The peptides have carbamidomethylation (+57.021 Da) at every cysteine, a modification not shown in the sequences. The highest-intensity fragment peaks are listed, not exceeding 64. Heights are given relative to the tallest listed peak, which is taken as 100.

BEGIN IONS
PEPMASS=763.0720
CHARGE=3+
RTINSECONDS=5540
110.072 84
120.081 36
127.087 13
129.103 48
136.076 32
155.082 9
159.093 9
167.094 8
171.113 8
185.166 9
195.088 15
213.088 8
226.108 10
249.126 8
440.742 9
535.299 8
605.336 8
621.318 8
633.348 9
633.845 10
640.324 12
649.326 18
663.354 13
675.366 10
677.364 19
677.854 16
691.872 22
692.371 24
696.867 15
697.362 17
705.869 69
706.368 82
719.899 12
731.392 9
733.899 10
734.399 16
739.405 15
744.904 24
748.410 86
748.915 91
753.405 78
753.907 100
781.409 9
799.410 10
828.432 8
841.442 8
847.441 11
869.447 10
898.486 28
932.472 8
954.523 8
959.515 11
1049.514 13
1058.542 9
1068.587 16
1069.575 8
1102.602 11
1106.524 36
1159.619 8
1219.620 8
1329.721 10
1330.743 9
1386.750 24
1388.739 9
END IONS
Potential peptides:
1. KQNVMPTVVALGSDVDMDVLR	fairly high
Theoretical neutral mass: 2286.1712 Da
Matched intensity: 16%
Backbone bonds with an ion: 8 of 20
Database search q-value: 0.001
From protein: Collagen alpha-2(VI) chain isoform X1 (COL6A2, A0A6J0VF06)
Organism: Pogona vitticeps
Measured neutral mass: 2286.194 Da
Peak assignments:
- 633.35: y5+
- 847.44: y7+ +VD
- 1049.51: y9+ +SD
- 1106.52: y10+ +G
- 1219.62: y11+ +L
- 744.90: y14++ +VVA
- 799.41: b7+
- 898.49: b8+ +V
- 1068.59: b10+ +VA
- 663.35: b13++ +LGS
- 120.08: b2-H2O++
- 781.41: b7-H2O+
- 440.74: b8-H2O++

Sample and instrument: Species in the dataset: Anolis carolinensis and Pogona vitticeps. Tissue lysed in urea/thiourea/CHAPSO/DTT at 70 °C, homogenized, reduced, alkylated, SP3 bead cleanup, trypsin/LysC digestion, SPE; nano-LC Ultimate 3000 with Orbitrap Exploris 480 and FAIMS. Proteolysis: trypsin. Fragment spectra were generated by HCD and measured on Orbitrap Exploris 480.